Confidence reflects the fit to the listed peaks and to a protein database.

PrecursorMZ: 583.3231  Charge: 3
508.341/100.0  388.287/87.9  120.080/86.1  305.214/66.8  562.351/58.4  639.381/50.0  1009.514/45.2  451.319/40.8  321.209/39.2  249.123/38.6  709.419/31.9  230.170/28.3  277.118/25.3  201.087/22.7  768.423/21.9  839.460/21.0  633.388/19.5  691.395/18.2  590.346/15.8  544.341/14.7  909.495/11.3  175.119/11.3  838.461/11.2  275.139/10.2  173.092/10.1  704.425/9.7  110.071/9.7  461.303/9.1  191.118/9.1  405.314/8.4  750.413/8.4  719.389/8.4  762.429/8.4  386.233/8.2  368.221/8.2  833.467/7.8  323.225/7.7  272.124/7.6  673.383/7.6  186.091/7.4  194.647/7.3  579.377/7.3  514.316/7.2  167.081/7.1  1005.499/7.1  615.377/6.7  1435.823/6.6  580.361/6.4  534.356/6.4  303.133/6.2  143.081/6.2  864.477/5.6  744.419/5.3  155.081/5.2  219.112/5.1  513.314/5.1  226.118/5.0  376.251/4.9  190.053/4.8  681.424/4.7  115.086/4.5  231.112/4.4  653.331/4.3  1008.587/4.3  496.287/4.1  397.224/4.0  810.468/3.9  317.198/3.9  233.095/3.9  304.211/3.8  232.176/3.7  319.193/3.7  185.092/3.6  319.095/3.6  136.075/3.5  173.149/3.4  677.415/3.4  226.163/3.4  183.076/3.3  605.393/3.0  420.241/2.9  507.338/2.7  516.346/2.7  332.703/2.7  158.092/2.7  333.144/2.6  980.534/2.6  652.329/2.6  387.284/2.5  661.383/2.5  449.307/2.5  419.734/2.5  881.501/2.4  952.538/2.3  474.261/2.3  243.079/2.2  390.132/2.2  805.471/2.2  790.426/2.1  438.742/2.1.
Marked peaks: y1 +K(+304.21) at 451.319, y1 2+ at 226.163, y2 +G at 508.341, y3 +M at 639.381, y4 +E at 768.423, y5 +A at 839.460, b2 +FE at 277.118, b3 +K(+304.21) at 709.419, b4 +E at 838.461, b4 2+ at 419.734, b5 +A at 909.495, b6 +A at 980.534, y4-H2O at 750.413, a2 at 249.123, a3 at 681.424, a4 at 810.468, a5 at 881.501, a6 at 952.538, internal EAA at 272.124, internal K(+304.21)EA-H2O at 615.377, internal K(+304.21)EA at 633.388, internal EK(+304.21)E-H2O at 673.383, internal EK(+304.21)E at 691.395, internal K(+304.21)EAA at 704.425, internal EK(+304.21)EA at 762.429, F immonium at 120.080, intact tag at 305.214
Sequences that fit:
#1 FEK(+304.21)EAAEMGK(+304.21) [99%]
PTMs: a TMTpro tag on K3 and a TMTpro tag on K10
Calculated monoisotopic mass: 1746.9472 Da
Explained intensity: 49%
Cleavages seen: 8 of 9
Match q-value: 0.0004

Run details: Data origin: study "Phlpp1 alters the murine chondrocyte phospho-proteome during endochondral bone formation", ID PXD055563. Taxon: Mus musculus. Conditions of this sample: material: chondrocytes; extract: total protein (unenriched); fraction: 09. The protease here was trypsin. Spectrometer: Orbitrap Fusion Lumos.